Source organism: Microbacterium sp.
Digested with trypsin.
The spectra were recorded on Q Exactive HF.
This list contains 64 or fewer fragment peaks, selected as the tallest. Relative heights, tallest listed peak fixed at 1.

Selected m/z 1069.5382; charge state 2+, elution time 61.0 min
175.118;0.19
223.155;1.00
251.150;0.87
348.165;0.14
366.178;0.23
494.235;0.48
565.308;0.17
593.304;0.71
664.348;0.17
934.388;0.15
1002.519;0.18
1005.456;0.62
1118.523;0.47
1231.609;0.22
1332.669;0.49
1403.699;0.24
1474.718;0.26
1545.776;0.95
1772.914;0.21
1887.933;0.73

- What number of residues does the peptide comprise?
  20 residues.

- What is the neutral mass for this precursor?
  Applying (m/z − 1.00728) × 2 yields 2137.062 Da.

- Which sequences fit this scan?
  HIDQVAAATLLASSPTEEER 0.99

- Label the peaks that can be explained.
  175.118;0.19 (y1+)
223.155;1.00 (a2+)
251.150;0.87 (b2+)
348.165;0.14 (b3-H2O+)
366.178;0.23 (b3+)
494.235;0.48 (b4+)
565.308;0.17 (a5+)
593.304;0.71 (b5+)
664.348;0.17 (b6+)
934.388;0.15 (unknown)
1002.519;0.18 (unknown)
1005.456;0.62 (y9+)
1118.523;0.47 (y10+)
1231.609;0.22 (y11+)
1332.669;0.49 (y12+)
1403.699;0.24 (y13+)
1474.718;0.26 (y14+)
1545.776;0.95 (y15+)
1772.914;0.21 (y17+)
1887.933;0.73 (y18+)